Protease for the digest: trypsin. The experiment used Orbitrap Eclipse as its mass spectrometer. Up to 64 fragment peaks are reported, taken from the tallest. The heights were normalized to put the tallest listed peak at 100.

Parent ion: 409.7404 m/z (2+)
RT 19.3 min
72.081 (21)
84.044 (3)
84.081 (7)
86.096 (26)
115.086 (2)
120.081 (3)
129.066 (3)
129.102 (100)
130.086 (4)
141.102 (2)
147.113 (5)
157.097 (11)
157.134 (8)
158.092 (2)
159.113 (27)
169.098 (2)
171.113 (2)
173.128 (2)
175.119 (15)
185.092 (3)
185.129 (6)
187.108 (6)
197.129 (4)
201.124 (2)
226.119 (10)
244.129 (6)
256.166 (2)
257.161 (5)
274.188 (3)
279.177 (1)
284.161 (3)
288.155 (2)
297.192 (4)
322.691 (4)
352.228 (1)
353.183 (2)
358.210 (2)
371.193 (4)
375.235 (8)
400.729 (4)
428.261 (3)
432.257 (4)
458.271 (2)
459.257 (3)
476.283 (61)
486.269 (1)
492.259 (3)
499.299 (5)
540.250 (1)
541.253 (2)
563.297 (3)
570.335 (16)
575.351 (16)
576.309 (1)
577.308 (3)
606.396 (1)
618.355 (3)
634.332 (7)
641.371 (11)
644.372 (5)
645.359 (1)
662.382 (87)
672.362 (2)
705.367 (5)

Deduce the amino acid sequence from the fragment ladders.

The precursor sits at m/z 409.7404 with charge 2+, so the neutral mass is 817.466 Da.

Take water plus a proton (19.018) as the start and read the y series from the C-terminus:
y1 175.119: +156.101 = R
y2 274.188: +99.069 = V
y3 375.235: +101.047 = T
y4 476.283: +101.048 = T
y5 575.351: +99.068 = V
y6 662.382: +87.031 = S
Final y -> MH+: 156.09 = possibly R, or G + V

b ions: N-terminus first, starting mass one proton (1.007):
b(n) 157.097: +156.090 = possibly R, or G + V
b(n) 244.129: +87.032 = S

Putting the steps together: {156.090}SVTTVR. This is not a full sequence.

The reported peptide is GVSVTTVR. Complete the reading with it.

GV accounts for the 156.090 gap (calc. 156.090).
Its calculated mass is 817.466 Da, and the precursor gives 817.466.

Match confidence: near certain, 99%
Fragment assignments:
* 72.08 = immonium V
* 129.10 = a2
* 157.10 = b2
* 158.09 = y1-NH3
* 159.11 = int VS-CO
* 169.10 = int VS-H2O
* 173.13 = int VT-CO
* 175.12 = y1
* 187.11 = int VS
* 201.12 = int VT
* 226.12 = b3-H2O
* 244.13 = b3
* 257.16 = y2-NH3
* 274.19 = y2
* 279.18 = y5-H2O++
* 288.16 = int SVT
* 322.69 = y6-H2O++
* 358.21 = y3-NH3
* 375.24 = y3
* 458.27 = y4-H2O
* 459.26 = y4-NH3
* 476.28 = y4
* 575.35 = y5
* 645.36 = y6-NH3
* 662.38 = y6
Likely interfering peptide: IAAALM(+15.99)GR [z=2] - b2 185.13, b3 256.17, y4 492.26, y5 563.30, y6 634.33, y7 705.37